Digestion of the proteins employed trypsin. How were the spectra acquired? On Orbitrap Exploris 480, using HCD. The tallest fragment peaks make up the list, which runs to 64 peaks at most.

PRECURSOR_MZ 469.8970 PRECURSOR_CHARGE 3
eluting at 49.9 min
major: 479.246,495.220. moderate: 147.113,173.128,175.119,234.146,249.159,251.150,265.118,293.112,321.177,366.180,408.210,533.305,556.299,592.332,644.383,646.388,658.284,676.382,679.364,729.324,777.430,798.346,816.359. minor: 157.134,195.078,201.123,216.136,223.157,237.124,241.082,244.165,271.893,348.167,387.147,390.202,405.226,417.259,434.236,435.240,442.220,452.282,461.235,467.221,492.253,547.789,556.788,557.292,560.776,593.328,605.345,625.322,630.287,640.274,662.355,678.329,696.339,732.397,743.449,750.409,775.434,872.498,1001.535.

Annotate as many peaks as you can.
* 147.113 = y1
* 234.146 = y2
* 321.177 = y3
* 408.210 = y4
* 479.246 = y5
* 592.332 = y6
* 679.364 = y7
* 750.409 = y8
* 251.150 = b2
* 366.180 = b3
* 495.220 = b4
* 658.284 = b5
* 729.324 = b6
* 816.359 = b7
* 216.136 = y2-H2O
* 390.202 = y4-H2O
* 461.235 = y5-H2O
* 732.397 = y8-H2O
* 348.167 = b3-H2O
* 640.274 = b5-H2O
* 798.346 = b7-H2O
* 223.157 = a2
* 630.287 = a5
* 173.128 = internal SI-CO
* 201.123 = internal SI

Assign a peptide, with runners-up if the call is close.
HLDEYASIASSSK
Est. probability: 0.99
Further peaks fit a co-eluting peptide: YELVTSAR (2+), giving y1 175.119, b2 293.112, y4 434.236, y5 533.305, y6 646.388, y7 775.434